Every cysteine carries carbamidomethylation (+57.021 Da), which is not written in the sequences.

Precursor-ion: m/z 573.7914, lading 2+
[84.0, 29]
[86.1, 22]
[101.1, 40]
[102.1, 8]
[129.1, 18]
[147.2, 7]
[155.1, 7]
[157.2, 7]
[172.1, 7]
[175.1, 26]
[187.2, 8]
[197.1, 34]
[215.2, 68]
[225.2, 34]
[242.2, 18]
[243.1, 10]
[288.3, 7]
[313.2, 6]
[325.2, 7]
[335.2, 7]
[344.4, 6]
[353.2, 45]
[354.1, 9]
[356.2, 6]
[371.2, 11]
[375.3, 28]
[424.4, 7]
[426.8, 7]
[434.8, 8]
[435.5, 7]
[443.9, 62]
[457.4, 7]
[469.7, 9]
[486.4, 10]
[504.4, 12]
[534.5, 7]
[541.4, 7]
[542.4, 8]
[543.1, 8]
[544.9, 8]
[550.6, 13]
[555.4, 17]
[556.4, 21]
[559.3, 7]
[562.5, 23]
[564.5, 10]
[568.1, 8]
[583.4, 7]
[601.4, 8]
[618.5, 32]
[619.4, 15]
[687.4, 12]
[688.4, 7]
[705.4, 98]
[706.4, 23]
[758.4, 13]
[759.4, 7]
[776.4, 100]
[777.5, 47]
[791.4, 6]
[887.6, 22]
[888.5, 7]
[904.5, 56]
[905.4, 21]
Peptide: ELQASNESLR
P(correct): 0.99
Lower-ranked matches: none in contention
Modified residues: none
Chemical formula: C46H79N15O19
Bond coverage: 8 of 9
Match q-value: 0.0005
Taxon: Toxoplasma gondii
Measured neutral mass: 1145.568 Da
Order taken from the database: E1-L2
Peak labels:
86.1 → immonium L/I
157.2 → y1-H2O
175.1 → y1
215.2 → a2
225.2 → b2-H2O
243.1 → b2
288.3 → y2
353.2 → b3-H2O or y6 2+
371.2 → b3
375.3 → y3
424.4 → b4-H2O
486.4 → y4-H2O
504.4 → y4
601.4 → y5-NH3
618.5 → y5
619.4 → y5 isotope
687.4 → y6-H2O
705.4 → y6
706.4 → y6 isotope
758.4 → y7-H2O
776.4 → y7
777.5 → y7 isotope
904.5 → y8
905.4 → y8 isotope

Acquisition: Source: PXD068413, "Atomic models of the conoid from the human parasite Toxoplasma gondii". Source species: Toxoplasma gondii. The peptides result from digestion with trypsin. Acquired on Orbitrap Eclipse. The fragment scans are low resolution (about ±0.5 m/z).